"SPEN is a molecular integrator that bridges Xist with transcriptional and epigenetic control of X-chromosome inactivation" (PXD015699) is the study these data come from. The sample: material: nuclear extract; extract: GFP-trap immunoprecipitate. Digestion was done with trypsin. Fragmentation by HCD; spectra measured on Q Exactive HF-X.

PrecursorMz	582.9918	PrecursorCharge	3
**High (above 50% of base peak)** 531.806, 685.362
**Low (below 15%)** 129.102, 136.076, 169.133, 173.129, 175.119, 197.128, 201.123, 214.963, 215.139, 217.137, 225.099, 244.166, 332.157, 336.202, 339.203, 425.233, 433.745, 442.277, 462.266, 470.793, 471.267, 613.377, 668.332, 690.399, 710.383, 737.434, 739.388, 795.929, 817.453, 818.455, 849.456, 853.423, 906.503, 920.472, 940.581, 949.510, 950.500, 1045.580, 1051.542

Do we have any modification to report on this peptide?
No, none.

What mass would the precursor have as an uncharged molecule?
1745.954 Da, found by subtracting 1.00728 from the m/z and multiplying the difference by 3.

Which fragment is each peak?
531.81 = y9++; 685.36 = b6+; 175.12 = y1+; 668.33 = b6-NH3+; 173.13 = internal IS-CO; 710.38 = y6+; 849.46 = y7-NH3+; 215.14 = internal TI; 169.13 = internal PV-CO; 197.13 = internal PV; 795.93 = y14++; 201.12 = internal IS; 739.39 = y13++; 462.27 = y4+; 332.16 = y3-NH3+; 433.75 = y7++; 471.27 = b4+; 425.23 = y7-NH3++; 1045.58 = y9-NH3+

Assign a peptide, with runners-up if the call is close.
RLNSVDPVRFTISSR
Confidence: 99%

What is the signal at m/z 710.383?
m/z 710.383 represents y6+, namely the last 6 residues (FTISSR), charge 1+.

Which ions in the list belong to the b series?
b4 and b6.

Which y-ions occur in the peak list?
y1, y4, y6, y7, y9, y13 and y14.

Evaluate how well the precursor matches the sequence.
That is an error of -0.1 ppm, since the calculated m/z is 582.9918.